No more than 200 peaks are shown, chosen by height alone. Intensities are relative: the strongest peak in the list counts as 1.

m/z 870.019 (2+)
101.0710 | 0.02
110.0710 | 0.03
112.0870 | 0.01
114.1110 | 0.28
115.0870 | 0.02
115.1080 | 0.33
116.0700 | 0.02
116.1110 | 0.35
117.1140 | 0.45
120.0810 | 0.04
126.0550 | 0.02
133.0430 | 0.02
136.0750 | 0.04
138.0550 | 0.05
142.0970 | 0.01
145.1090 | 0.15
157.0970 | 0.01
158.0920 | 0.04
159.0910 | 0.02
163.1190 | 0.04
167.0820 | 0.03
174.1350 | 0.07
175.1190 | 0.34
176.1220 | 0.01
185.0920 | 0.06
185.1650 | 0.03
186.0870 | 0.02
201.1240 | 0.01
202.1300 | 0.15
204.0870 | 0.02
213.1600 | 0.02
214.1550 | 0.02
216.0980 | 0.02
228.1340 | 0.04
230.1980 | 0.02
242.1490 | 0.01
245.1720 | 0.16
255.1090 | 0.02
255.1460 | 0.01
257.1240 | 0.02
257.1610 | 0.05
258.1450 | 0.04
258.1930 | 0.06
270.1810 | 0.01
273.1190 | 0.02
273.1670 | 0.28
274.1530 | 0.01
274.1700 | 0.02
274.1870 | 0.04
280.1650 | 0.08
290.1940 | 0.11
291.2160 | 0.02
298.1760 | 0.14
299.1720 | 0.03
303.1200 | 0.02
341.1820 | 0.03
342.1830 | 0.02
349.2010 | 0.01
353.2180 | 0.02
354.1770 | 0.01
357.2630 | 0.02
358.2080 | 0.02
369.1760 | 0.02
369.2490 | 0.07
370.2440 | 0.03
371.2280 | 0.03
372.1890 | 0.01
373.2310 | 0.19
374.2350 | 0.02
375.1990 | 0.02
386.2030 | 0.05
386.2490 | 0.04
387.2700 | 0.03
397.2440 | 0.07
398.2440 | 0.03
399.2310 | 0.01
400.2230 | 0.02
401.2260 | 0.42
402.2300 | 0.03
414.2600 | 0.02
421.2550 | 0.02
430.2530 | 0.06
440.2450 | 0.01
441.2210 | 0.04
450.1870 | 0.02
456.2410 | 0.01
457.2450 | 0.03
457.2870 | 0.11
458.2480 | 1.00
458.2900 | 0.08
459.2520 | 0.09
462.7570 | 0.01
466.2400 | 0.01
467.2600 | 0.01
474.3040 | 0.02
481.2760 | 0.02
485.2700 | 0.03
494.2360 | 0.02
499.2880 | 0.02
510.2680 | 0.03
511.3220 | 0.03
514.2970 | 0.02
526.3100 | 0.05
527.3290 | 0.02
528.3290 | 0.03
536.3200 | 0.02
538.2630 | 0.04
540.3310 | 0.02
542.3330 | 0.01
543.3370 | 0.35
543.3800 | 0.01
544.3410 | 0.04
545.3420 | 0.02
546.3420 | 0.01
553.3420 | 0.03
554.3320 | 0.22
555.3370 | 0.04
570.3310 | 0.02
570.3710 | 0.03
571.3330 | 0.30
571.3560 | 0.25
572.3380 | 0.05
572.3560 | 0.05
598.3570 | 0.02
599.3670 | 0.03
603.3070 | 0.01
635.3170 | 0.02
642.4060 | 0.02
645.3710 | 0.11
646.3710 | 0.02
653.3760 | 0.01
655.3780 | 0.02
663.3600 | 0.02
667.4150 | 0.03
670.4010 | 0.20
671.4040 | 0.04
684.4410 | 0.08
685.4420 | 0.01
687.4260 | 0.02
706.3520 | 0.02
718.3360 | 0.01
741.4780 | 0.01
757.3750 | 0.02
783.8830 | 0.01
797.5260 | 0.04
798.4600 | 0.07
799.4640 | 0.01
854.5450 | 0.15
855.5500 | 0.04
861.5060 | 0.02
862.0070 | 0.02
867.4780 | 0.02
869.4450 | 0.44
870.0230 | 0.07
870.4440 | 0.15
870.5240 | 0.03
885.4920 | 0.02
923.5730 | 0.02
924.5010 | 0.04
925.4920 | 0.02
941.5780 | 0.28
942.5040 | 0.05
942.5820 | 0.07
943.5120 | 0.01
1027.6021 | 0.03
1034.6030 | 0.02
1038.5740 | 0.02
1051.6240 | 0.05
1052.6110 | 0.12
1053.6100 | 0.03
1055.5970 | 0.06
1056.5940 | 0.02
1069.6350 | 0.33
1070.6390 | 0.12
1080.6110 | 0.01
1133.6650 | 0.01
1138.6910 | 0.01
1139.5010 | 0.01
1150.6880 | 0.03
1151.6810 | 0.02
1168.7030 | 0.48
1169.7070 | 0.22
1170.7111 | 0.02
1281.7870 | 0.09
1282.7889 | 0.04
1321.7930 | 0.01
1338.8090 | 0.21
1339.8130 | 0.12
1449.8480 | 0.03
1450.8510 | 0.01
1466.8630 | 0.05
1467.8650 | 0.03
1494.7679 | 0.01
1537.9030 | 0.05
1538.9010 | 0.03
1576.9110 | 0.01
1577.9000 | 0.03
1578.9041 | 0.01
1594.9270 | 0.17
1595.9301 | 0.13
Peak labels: y1 +R 175.1190; y2 +V 274.1870; y3 +L 387.2700; y4 +S 474.3040; y5 +P 571.3560; y6 +I 684.4410; y7 +L 797.5260; y8 +G 854.5450; y9 +S 941.5780; y10 +Q 1069.6350; y12 +IV 1281.7870; y13 +G 1338.8090; y14 +Q 1466.8630; y15 +A 1537.9030; b1 +[+144.1021]-G 202.1300; b2 +A 273.1670; b3 +Q 401.2260; b4 +G 458.2480; b5 +I 571.3330; b6 +V 670.4010; b7 +Q 798.4600; b8 +S 885.4920; b9 +G 942.5040; b10 +L 1055.5970; y1-NH3 158.0920; y2-NH3 257.1610; y3-NH3 370.2440; y5-H2O 553.3420; y5-NH3 554.3320; y6-NH3 667.4150; y9-H2O 923.5730; y10-H2O 1051.6240; y10-NH3 1052.6110; y13-NH3 1321.7930; y14-NH3 1449.8480; b4-NH3 441.2210; b6-NH3 653.3760; b8-H2O 867.4780; b9-H2O 924.5010; b9-NH3 925.4920; b10-NH3 1038.5740; a1 174.1350; a2 245.1720; a3 373.2310; a4 430.2530; a5 543.3370; a6 642.4060; a10 1027.6021; prec-NH3 2+ 861.5060; prec 2+ 870.0230; int(PS-CO) 157.0970; int(PS-H2O) 167.0820; int(PS) 185.0920; int(IV-CO) 185.1650; int(QG) 186.0870; int(SL) 201.1240; int(IV) 213.1600; int(QS) 216.0980; int(VQ) 228.1340; int(QSG-H2O) 255.1090; int(AQG) 257.1240; int(SGL) 258.1450; int(GIV) 270.1810; int(QSG) 273.1190; int(IPS-H2O) 280.1650; int(IPS) 298.1760; int(QGI) 299.1720; int(SGLI) 371.2280; int(VQSG) 372.1890; int(QSGL) 386.2030; int(PSLV) 397.2440; immonium Q 101.0710; immonium R-NH3 112.0870; cleaved tag 145.1090; reporter ion 114.1110; reporter ion 115.1080; reporter ion 116.1110; reporter ion 117.1140; y1 iso1 176.1220; b2 iso1 274.1700; a3 iso1 374.2350; int(PSLV) iso1 398.2440; b3 iso1 402.2300; b4 iso1 459.2520; a5 iso1 544.3410; a5 iso2 545.3420; a5 iso3 546.3420; y5-NH3 iso1 555.3370; b5 iso1 572.3380; y5 iso1 572.3560; b6 iso1 671.4040; y6 iso1 685.4420; b7 iso1 799.4640; y8 iso1 855.5500; prec-NH3 2+ iso1 862.0070; prec 2+ iso1 870.5240; y9 iso1 942.5820; b9 iso1 943.5120; y10-NH3 iso1 1053.6100; b10 iso1 1056.5940; y10 iso1 1070.6390; y12 iso1 1282.7889; y13 iso1 1339.8130; y14-NH3 iso1 1450.8510; y14 iso1 1467.8650; y15 iso1 1538.9010
Top hit: [+144.1021]-GAQGIVQSGLIPSLVR, probability 99%
Modified residues: an iTRAQ 4-plex tag on the N-terminus
Chemical formula: C74[13C]3H135N22[15N]O22
Calculated monoisotopic mass: 1738.0223 Da
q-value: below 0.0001
Protein: Radial spoke head 14 homolog (Rsph14, Q9D3W1)
Position in protein: 141-156
Order taken from the database: none

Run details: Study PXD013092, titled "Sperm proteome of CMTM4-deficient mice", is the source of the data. The material is from Mus musculus. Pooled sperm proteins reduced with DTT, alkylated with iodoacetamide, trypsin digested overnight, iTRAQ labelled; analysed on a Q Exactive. Sample conditions: material: sperm; itraq mix: Cmtm4 knockout and wild type. Digestion was done with trypsin. Tandem mass spectra were obtained on Q Exactive.